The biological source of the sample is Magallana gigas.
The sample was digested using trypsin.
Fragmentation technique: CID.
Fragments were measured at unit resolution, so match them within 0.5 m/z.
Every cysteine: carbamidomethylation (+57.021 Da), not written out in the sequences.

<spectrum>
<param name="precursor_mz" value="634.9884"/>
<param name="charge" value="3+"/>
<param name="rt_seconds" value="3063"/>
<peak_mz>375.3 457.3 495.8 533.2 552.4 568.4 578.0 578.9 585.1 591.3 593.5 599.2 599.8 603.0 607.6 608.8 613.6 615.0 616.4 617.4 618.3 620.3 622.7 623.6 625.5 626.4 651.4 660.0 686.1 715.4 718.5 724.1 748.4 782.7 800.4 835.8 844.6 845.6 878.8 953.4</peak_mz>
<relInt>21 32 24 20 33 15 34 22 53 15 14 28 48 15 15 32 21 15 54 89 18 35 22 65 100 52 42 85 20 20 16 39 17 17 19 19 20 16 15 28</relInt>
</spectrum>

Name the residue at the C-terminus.
K = lysine.

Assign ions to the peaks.
y5 at 533.2; y6 at 620.3; y7 at 748.4; y9²⁺ at 495.8; y10²⁺ at 552.4; y11²⁺ at 616.4; y12²⁺ at 660.0; y13²⁺ at 724.1; y15²⁺ at 844.6; b5 at 585.1; b7 at 800.4; b12²⁺ at 686.1; b4 or b8²⁺ at 457.3

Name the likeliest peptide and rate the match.
SQQIQSQLNQQSGDITK (99%)

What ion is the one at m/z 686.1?
At m/z 686.1: b12²⁺, corresponding to the first 12 residues (SQQIQSQLNQQS), charge 2+.

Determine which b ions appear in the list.
b5, b7 and b12.

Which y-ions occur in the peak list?
y5, y6, y7, y9, y10, y11, y12, y13 and y15.

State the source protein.
Uncharacterized protein (A0A8W8KMN9), residues 391 to 407.